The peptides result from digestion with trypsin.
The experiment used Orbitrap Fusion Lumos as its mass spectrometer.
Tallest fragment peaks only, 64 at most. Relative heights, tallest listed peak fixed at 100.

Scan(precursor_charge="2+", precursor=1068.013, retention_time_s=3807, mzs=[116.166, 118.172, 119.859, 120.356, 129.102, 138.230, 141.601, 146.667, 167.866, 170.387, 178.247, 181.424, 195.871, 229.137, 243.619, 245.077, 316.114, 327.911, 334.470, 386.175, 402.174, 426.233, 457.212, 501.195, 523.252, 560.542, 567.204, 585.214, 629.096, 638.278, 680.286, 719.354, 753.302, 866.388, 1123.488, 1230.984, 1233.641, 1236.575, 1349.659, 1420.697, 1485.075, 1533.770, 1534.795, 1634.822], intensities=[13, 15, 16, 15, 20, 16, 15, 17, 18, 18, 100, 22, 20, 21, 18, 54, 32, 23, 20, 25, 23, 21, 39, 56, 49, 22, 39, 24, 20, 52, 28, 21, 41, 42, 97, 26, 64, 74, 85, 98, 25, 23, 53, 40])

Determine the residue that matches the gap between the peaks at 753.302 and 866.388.
The gap amounts to 113.086; the matching residue is leucine or isoleucine (L/I) at residue mass 113.084.

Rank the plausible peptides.
DEANATLALIEQLDDNFDK - 99%

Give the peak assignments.
523.252 -> y4, 638.278 -> y5, 753.302 -> y6, 866.388 -> y7, 1123.488 -> y9, 1236.575 -> y10, 1349.659 -> y11, 1420.697 -> y12, 1533.770 -> y13, 1634.822 -> y14, 245.077 -> b2, 316.114 -> b3, 501.195 -> b5, 129.102 -> y1-H2O, 585.214 -> b6-NH3

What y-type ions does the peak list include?
y4, y5, y6, y7, y9, y10, y11, y12, y13 and y14.

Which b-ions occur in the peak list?
b2, b3 and b5.

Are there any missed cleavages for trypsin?
No site was missed.

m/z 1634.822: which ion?
m/z 1634.822, ion y14, the last 14 residues (TLALIEQLDDNFDK), charge 1+.